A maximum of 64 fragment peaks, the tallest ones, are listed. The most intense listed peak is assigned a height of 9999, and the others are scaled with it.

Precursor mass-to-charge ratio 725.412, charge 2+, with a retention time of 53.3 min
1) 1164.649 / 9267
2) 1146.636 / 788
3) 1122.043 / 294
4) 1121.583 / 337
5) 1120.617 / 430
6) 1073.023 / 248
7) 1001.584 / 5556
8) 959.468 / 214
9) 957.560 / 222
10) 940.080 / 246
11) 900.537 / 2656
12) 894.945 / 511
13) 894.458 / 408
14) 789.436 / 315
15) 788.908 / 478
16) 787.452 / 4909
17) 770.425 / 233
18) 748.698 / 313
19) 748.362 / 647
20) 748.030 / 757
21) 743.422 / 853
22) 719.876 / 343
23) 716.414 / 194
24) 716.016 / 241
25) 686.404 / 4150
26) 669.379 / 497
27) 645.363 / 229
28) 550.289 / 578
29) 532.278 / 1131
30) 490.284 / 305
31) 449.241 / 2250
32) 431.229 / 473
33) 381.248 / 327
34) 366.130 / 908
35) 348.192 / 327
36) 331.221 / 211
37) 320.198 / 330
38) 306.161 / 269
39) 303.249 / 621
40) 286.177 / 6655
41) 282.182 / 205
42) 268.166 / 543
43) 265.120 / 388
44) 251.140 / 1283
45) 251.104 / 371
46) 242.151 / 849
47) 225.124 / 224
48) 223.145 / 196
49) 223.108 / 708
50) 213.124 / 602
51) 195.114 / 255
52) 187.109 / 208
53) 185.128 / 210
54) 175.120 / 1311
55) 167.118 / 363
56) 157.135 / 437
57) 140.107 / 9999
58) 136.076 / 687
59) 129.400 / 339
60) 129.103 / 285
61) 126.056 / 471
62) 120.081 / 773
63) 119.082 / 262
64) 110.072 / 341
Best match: TK[Propionyl]YTITPVK[Propionyl]MR
Estimated confidence: very likely, 90%
PTMs: propionylation on K2 and propionylation on K9
Formula: C66H112N16O18S
Matched intensity: 62%
Bonds covered: 8 of 10
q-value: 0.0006
Protein match: Large ribosomal subunit protein uL2m (MRPL2, Q5T653)
Taxon: Homo sapiens
Residues whose order the peaks leave open: T1-K2, P7-V8
Annotation: imm(Y) = 136.076, y1 = 175.120, internal-YT = 265.120, b2-H2O = 268.166, b2 = 286.177, y2 = 306.161, internal-K[Propionyl]Y-CO = 320.198, internal-K[Propionyl]Y = 348.192, internal-PVK[Propionyl] = 381.248, b3-H2O = 431.229, b3 = 449.241, y3 = 490.284, b4-H2O = 532.278, b4 = 550.289, b5-H2O = 645.363, y5-NH3 = 669.379, y5 = 686.404, precursor-H2O^2+ = 716.414, y6-NH3 = 770.425, y6 = 787.452, y7 = 900.537, y8 = 1001.584, y9-H2O = 1146.636, y9 = 1164.649

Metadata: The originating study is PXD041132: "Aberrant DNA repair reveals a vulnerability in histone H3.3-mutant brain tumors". Material from Homo sapiens was analysed. Sample conditions: strain: U2OS; material: cells (histone gel bands from total extract). Digestion was done with trypsin. These are HCD spectra acquired on Q Exactive HF.